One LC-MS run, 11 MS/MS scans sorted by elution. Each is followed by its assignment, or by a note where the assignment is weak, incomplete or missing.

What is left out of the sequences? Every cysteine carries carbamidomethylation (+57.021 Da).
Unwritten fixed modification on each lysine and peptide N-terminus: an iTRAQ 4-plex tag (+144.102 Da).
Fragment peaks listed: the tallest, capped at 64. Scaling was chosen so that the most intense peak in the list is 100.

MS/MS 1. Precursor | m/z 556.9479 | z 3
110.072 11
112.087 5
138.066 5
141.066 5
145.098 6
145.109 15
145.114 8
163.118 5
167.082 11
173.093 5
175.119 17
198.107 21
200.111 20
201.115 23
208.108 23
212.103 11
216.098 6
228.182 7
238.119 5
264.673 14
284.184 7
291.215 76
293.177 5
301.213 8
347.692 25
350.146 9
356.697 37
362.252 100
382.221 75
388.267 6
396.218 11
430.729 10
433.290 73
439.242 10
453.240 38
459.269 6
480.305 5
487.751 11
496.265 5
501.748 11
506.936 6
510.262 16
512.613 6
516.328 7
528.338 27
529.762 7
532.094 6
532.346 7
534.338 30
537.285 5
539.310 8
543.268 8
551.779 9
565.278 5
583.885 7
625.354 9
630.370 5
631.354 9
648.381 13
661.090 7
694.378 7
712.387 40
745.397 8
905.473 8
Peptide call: RPSASS[Phospho]PNNTAAK
Assignment confidence: fair
Next best: RPSAS[Phospho]SPNNTAAK (speculative)
Localization is not certain.
Ions assigned under the best match: 291.215 = y1, 362.252 = y2, 433.290 = y3, 534.338 = y4, 648.381 = y5, 301.213 = b1, 516.328 = y4-H2O, 630.370 = y5-H2O, 631.354 = y5-NH3, 745.397 = y6-NH3, 539.310 = b4-NH3, 625.354 = b5-H2O, 712.387 = b6-H3PO4, 356.697 = b6-H3PO4²⁺, 145.098 = int TA-CO, 173.093 = int TA, 212.103 = int PN, 216.098 = int NT, 112.087 = imm. R-NH3, 145.109 = tag ion

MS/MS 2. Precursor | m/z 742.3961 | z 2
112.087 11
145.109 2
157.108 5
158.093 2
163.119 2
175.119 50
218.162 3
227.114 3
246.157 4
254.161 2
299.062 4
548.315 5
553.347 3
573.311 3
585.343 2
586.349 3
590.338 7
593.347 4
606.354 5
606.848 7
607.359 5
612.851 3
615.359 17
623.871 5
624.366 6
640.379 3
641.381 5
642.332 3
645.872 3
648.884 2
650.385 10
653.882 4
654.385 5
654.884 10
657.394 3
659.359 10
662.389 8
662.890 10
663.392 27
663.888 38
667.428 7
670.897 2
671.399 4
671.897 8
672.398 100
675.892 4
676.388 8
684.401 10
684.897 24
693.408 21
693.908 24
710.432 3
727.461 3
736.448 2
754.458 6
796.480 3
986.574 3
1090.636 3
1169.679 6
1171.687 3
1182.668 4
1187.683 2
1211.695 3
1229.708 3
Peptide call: TTSRS[Phospho]PVLSRR
Assignment confidence: good
Next best: TTSRSPVLS[Phospho]RR (speculative)
Localization is not certain.
Ions assigned under the best match: 175.119 = y1, 727.461 = y6, 246.157 = b1, 590.338 = b4, 157.108 = y1-H2O, 158.093 = y1-NH3, 710.432 = y6-NH3, 796.480 = y7-H3PO4, 573.311 = b4-NH3, 659.359 = b5-H3PO4, 1211.695 = b10-H3PO4, 606.354 = b10-H3PO4²⁺, 218.162 = a1, 693.408 = precursor-H3PO4²⁺, 553.347 = int PVLSR, 112.087 = imm. R-NH3, 145.109 = tag ion, 693.908 = precursor-H3PO4²⁺ 13C

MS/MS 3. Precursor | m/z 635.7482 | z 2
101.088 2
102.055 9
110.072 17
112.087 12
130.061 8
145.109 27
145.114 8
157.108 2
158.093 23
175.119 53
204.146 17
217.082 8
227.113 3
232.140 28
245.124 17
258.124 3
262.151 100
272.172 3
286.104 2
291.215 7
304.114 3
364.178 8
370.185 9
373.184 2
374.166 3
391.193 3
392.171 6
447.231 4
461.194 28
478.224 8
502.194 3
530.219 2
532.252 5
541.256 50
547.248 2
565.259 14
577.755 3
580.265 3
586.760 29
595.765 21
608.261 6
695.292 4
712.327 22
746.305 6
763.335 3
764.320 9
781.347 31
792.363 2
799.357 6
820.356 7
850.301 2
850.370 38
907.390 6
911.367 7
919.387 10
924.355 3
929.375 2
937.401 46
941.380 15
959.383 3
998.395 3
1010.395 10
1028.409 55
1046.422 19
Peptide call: SCS[Phospho]FSSESR
Assignment confidence: firm
Ions assigned: 175.119 = y1, 262.151 = y2, 391.193 = y3, 478.224 = y4, 565.259 = y5, 712.327 = y6, 232.140 = b1, 392.171 = b2, 157.108 = y1-H2O, 158.093 = y1-NH3, 245.124 = y2-NH3, 373.184 = y3-H2O, 547.248 = y5-H2O, 781.347 = y7-H3PO4, 941.380 = y8-H3PO4, 461.194 = b3-H3PO4, 608.261 = b4-H3PO4, 695.292 = b5-H3PO4, 911.367 = b7-H3PO4, 998.395 = b8-H3PO4, 204.146 = a1, 364.178 = a2, 586.760 = precursor-H3PO4²⁺, 217.082 = int SE, 286.104 = int SSE-H2O, 304.114 = int SSE, 102.055 = imm. E, 112.087 = imm. R-NH3, 145.109 = tag ion

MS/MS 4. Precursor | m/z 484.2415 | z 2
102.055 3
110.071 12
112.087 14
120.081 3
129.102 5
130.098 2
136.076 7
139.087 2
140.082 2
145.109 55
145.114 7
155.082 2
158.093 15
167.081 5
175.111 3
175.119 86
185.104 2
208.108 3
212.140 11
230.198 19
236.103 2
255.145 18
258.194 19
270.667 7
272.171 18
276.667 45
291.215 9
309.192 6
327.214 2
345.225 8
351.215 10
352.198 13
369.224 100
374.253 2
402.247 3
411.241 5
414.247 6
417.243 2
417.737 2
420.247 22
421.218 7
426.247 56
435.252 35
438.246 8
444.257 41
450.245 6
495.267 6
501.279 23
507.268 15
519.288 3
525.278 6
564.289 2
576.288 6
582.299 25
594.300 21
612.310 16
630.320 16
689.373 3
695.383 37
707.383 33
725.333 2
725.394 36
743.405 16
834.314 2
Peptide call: LSSS[Phospho]PPR
Assignment confidence: good
Next best: LSS[Phospho]SPPR (speculative)
Localization is not certain.
Ions assigned under the best match: 175.119 = y1, 272.171 = y2, 369.224 = y3, 258.194 = b1, 345.225 = b2, 158.093 = y1-NH3, 255.145 = y2-NH3, 351.215 = y3-H2O, 352.198 = y3-NH3, 438.246 = y4-H3PO4, 525.278 = y5-H3PO4, 612.310 = y6-H3PO4, 327.214 = b2-H2O, 414.247 = b3-H2O, 501.279 = b4-H3PO4, 695.383 = b6-H3PO4, 230.198 = a1, 435.252 = precursor-H3PO4²⁺, 112.087 = imm. R-NH3, 145.109 = tag ion

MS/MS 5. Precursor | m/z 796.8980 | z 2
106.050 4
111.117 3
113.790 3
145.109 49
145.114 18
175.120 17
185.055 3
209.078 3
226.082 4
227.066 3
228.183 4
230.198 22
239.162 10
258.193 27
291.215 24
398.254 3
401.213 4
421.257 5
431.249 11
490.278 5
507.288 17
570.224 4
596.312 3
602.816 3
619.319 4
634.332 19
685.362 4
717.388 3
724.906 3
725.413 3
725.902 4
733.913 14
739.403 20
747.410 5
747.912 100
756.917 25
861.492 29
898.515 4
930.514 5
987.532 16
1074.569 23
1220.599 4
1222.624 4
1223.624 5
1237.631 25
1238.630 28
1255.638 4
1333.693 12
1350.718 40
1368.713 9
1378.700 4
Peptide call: LYSGS[Phospho]PTRSEK
Assignment confidence: firm
Ions assigned: 291.215 = y1, 507.288 = y3, 861.492 = y6, 431.249 = y6²⁺, 258.193 = b1, 421.257 = b2, 747.410 = y5-NH3, 930.514 = y7-H3PO4, 987.532 = y8-H3PO4, 1074.569 = y9-H3PO4, 1237.631 = y10-H3PO4, 619.319 = y10-H3PO4²⁺, 490.278 = b3-H2O, 634.332 = b5-H3PO4, 230.198 = a1, 747.912 = precursor-H3PO4²⁺, 145.109 = tag ion, 1238.630 = y10-H3PO4 13C

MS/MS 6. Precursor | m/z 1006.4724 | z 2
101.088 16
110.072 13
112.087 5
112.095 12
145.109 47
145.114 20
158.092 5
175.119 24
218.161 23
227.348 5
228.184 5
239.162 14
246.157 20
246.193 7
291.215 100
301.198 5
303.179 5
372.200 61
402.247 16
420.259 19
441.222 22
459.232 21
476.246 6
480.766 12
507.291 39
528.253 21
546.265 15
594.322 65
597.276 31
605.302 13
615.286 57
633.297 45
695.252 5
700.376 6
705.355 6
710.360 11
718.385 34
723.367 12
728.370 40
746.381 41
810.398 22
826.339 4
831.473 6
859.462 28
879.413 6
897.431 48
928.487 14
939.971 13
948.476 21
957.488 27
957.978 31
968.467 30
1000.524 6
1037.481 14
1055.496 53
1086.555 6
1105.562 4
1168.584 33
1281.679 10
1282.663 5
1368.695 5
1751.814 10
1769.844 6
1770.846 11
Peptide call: TGS[Phospho]SSSILSASSESSEK
Assignment confidence: good
Next best: TGSS[Phospho]SSILSASSESSEK (speculative); TGSSS[Phospho]SILSASSESSEK (speculative)
Localization is not certain.
Ions assigned under the best match: 291.215 = y1, 420.259 = y2, 507.291 = y3, 594.322 = y4, 723.367 = y5, 810.398 = y6, 897.431 = y7, 968.467 = y8, 1055.496 = y9, 528.253 = y9²⁺, 1168.584 = y10, 1281.679 = y11, 1368.695 = y12, 728.370 = y13²⁺, 246.157 = b1, 303.179 = b2, 402.247 = y2-H2O, 705.355 = y5-H2O, 879.413 = y7-H2O, 1037.481 = y9-H2O, 372.200 = b3-H3PO4, 459.232 = b4-H3PO4, 546.265 = b5-H3PO4, 633.297 = b6-H3PO4, 746.381 = b7-H3PO4, 859.462 = b8-H3PO4, 218.161 = a1, 957.488 = precursor-H3PO4²⁺, 145.109 = tag ion

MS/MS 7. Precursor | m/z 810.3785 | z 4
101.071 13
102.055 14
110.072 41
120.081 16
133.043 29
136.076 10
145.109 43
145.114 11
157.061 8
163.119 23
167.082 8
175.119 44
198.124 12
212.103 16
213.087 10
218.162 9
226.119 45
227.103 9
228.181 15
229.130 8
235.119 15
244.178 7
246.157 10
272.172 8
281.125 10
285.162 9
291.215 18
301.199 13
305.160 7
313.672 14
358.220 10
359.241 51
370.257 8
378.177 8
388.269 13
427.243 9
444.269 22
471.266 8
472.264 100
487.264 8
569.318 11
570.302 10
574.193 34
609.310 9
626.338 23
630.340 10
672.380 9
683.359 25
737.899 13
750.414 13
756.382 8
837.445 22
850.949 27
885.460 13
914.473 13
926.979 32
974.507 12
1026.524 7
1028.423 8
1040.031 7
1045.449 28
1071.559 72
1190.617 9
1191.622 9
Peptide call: VNNPGGCSDPQTS[Phospho]PEMKPHSYLDAIR
Assignment confidence: firm
Ions assigned: 175.119 = y1, 359.241 = y3, 750.414 = y6, 837.445 = y7, 974.507 = y8, 1071.559 = y9, 672.380 = y10²⁺, 737.899 = y11²⁺, 850.949 = y13²⁺, 244.178 = b1, 358.220 = b2, 472.264 = b3, 569.318 = b4, 626.338 = b5, 683.359 = b6, 1045.449 = b9, 885.460 = y14-H3PO4²⁺, 609.310 = b5-NH3, 1028.423 = b9-NH3, 444.269 = a3, 198.124 = int PQ-CO, 212.103 = int NP, 213.087 = int DP, 226.119 = int PQ, 227.103 = int PE, 235.119 = int PH, 370.257 = int KP, 574.193 = int PGGCSD, 630.340 = int PEMK, 101.071 = imm. Q, 102.055 = imm. E, 110.072 = imm. H, 133.043 = imm. C(cam), 136.076 = imm. Y, 145.109 = tag ion

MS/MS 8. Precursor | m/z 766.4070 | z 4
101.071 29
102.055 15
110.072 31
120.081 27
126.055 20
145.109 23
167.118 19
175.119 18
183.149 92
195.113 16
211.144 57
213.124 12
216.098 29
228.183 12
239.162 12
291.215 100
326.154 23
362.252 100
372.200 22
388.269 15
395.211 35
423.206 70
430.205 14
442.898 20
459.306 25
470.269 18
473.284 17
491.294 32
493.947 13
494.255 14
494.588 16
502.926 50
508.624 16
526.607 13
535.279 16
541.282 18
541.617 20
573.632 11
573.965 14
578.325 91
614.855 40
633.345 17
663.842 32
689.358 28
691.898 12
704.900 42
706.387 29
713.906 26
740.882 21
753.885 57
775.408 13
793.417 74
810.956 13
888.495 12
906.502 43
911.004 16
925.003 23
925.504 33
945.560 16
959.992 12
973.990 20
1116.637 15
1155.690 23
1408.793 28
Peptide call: SGSRKS[Phospho]LNQPTPPPMPILSQSEAK
Assignment confidence: tentative
Next best: S[Phospho]GSRKSLNQPTPPPMPILSQSEAK (speculative); SGS[Phospho]RKSLNQPTPPPMPILSQSEAK (speculative)
Localization is not certain.
Ions assigned under the best match: 291.215 = y1, 362.252 = y2, 491.294 = y3, 578.325 = y4, 706.387 = y5, 793.417 = y6, 906.502 = y7, 1116.637 = y9, 663.842 = b9²⁺, 442.898 = b9³⁺, 541.282 = b12³⁺, 573.632 = b13³⁺, 973.990 = b15²⁺, 473.284 = y3-H2O, 689.358 = y5-NH3, 775.408 = y6-H2O, 888.495 = y7-H2O, 614.855 = b9-H3PO4²⁺, 713.906 = b11-H3PO4²⁺, 753.885 = b11-H2O²⁺, 810.956 = b13-H3PO4²⁺, 925.003 = b15-H3PO4²⁺, 167.118 = int PP-CO, 183.149 = int PI-CO, 195.113 = int PP, 211.144 = int PI, 216.098 = int SQ, 326.154 = int PPM, 423.206 = int PPPM, 633.345 = int PPPMPI, 101.071 = imm. Q, 102.055 = imm. E, 145.109 = tag ion, 541.617 = b12³⁺ 13C, 573.965 = b13³⁺ 13C, 925.504 = b15-H3PO4²⁺ 13C

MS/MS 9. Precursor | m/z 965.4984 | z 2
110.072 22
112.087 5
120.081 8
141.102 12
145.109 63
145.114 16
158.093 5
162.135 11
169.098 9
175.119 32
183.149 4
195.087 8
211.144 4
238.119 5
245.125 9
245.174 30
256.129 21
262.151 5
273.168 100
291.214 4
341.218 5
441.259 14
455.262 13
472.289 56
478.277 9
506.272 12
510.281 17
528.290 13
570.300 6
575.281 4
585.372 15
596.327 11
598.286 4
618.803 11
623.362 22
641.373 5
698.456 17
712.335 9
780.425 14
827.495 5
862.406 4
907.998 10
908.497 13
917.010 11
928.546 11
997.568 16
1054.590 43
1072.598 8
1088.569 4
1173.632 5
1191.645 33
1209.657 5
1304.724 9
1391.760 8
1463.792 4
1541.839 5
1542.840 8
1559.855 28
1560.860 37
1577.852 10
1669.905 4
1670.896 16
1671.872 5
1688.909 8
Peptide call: QPASLHGS[Phospho]TELLPLSR
Assignment confidence: good
Ions assigned: 175.119 = y1, 262.151 = y2, 472.289 = y4, 585.372 = y5, 698.456 = y6, 827.495 = y7, 928.546 = y8, 273.168 = b1, 441.259 = b3, 528.290 = b4, 641.373 = b5, 158.093 = y1-NH3, 245.125 = y2-NH3, 455.262 = y4-NH3, 997.568 = y9-H3PO4, 1054.590 = y10-H3PO4, 1191.645 = y11-H3PO4, 596.327 = y11-H3PO4²⁺, 1304.724 = y12-H3PO4, 1391.760 = y13-H3PO4, 1559.855 = y15-H3PO4, 780.425 = y15-H3PO4²⁺, 510.281 = b4-H2O, 623.362 = b5-H2O, 245.174 = a1, 141.102 = int PA-CO, 169.098 = int PA, 183.149 = int LP-CO, 195.087 = int HG, 211.144 = int LP, 238.119 = int PAS-H2O, 256.129 = int PAS, 506.272 = int PASLH, 110.072 = imm. H, 112.087 = imm. R-NH3, 145.109 = tag ion, 1560.860 = y15-H3PO4 13C

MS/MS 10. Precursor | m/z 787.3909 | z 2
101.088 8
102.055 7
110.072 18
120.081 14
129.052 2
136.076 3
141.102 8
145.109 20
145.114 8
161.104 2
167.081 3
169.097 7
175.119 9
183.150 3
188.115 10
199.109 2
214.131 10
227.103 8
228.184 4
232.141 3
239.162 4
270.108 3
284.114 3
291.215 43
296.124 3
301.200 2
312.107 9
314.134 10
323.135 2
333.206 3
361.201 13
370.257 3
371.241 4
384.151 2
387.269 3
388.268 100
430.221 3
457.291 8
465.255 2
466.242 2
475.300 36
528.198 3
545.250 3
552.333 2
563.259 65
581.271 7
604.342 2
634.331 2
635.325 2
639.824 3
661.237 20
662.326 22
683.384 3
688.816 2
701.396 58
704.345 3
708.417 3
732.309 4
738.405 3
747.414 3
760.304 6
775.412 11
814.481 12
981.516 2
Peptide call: S[Phospho]FSDVLPESPK
Assignment confidence: good
Ions assigned: 291.215 = y1, 388.268 = y2, 475.300 = y3, 604.342 = y4, 701.396 = y5, 814.481 = y6, 312.107 = b1, 661.237 = b4, 760.304 = b5, 370.257 = y2-H2O, 371.241 = y2-NH3, 457.291 = y3-H2O, 683.384 = y5-H2O, 361.201 = b2-H3PO4, 528.198 = b3-H2O, 563.259 = b4-H3PO4, 662.326 = b5-H3PO4, 775.412 = b6-H3PO4, 284.114 = a1, 732.309 = a5, 738.405 = precursor-H3PO4²⁺, 199.109 = int PE-CO, 227.103 = int PE, 296.124 = int PES-H2O, 314.134 = int PES, 102.055 = imm. E, 120.081 = imm. F, 145.109 = tag ion

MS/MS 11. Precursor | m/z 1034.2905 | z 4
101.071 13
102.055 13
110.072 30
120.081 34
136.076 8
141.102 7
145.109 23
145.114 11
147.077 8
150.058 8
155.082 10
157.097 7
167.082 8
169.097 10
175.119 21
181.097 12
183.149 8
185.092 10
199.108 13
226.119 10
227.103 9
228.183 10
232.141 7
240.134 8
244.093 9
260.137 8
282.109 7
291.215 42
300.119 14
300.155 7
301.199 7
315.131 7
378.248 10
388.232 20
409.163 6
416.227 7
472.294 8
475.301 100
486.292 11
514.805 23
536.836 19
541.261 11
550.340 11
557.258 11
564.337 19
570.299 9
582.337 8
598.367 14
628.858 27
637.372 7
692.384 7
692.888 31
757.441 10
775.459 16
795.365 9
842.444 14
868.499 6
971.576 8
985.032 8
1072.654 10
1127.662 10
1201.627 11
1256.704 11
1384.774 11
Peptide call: DGVSKPVGVEQPSDPTVQDALLDQMS[Phospho]PKLDPSK
Assignment confidence: fair
Next best: DGVSKPVGVEQPSDPT[Phospho]VQDALLDQMSPKLDPSK (speculative)
Localization is not certain.
Ions assigned under the best match: 291.215 = y1, 378.248 = y2, 475.301 = y3, 1072.654 = y7, 536.836 = y7²⁺, 260.137 = b1, 416.227 = b3, 775.459 = b5, 388.232 = b5²⁺, 971.576 = b7, 486.292 = b7²⁺, 514.805 = b8²⁺, 1127.662 = b9, 564.337 = b9²⁺, 1256.704 = b10, 628.858 = b10²⁺, 1384.774 = b11, 692.888 = b11²⁺, 842.444 = b14²⁺, 757.441 = b5-H2O, 232.141 = a1, 157.097 = int GV, 167.082 = int PS-H2O, 181.097 = int PT-H2O, 185.092 = int PS, 199.108 = int PT, 226.119 = int QP, 244.093 = int QD, 282.109 = int PSD-H2O, 300.119 = int PSD, 300.155 = int DAL, 315.131 = int QDA, 541.261 = int PTVQD, 598.367 = int PKLD, 101.071 = imm. Q, 102.055 = imm. E, 145.109 = tag ion

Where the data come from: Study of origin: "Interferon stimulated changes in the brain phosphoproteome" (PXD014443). Material from Mus musculus was analysed. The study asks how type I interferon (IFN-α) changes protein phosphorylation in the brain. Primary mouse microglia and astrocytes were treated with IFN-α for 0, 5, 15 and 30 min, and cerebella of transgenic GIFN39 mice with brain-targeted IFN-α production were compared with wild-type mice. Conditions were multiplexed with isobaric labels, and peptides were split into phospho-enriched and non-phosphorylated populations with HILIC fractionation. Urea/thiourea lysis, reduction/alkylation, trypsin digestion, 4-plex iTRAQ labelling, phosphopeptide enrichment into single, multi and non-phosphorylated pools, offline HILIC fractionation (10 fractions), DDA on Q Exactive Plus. The sample: material: primary astrocytes; extract: singly phosphorylated peptides; fraction: 2. Peptides were generated by digestion with trypsin.